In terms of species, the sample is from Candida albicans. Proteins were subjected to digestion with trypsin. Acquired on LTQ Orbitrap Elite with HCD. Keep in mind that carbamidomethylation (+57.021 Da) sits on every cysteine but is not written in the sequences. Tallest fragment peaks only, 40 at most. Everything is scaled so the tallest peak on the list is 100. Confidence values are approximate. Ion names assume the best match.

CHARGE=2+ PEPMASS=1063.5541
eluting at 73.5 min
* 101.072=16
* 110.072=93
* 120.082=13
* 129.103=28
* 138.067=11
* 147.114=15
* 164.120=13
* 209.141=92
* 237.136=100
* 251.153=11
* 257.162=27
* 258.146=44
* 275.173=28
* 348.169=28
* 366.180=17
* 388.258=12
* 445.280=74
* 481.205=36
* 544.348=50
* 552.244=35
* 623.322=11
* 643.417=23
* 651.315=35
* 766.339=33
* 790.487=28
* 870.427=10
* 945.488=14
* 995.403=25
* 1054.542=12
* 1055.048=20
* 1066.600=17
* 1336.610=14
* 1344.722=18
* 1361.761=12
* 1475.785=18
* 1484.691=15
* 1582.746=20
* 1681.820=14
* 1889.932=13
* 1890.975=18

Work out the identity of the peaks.
  147.114 y1 +K
  275.173 y2 +Q
  388.258 y3 +I
  445.280 y4 +G
  544.348 y5 +V
  643.417 y6 +V
  790.487 y7 +F
  1475.785 y13
  945.488 y17++
  237.136 b2 +HV
  366.180 b3 +E
  481.205 b4 +D
  552.244 b5 +A
  651.315 b6 +V
  766.339 b7 +D
  995.403 b9 +ND
  1336.610 b12 +KNV
  1582.746 b14 +FV
  1681.820 b15 +V
  129.103 y1-H2O
  257.162 y2-H2O
  258.146 y2-NH3
  348.169 b3-H2O
  209.141 a2
  623.322 a6
  1054.542 precursor-H2O++
  1055.048 precursor-NH3++
  101.072 imm. Q
  110.072 imm. H
  120.082 imm. F

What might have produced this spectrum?
HVEDAVDNDKNVFVVGIQK (secure, 99%)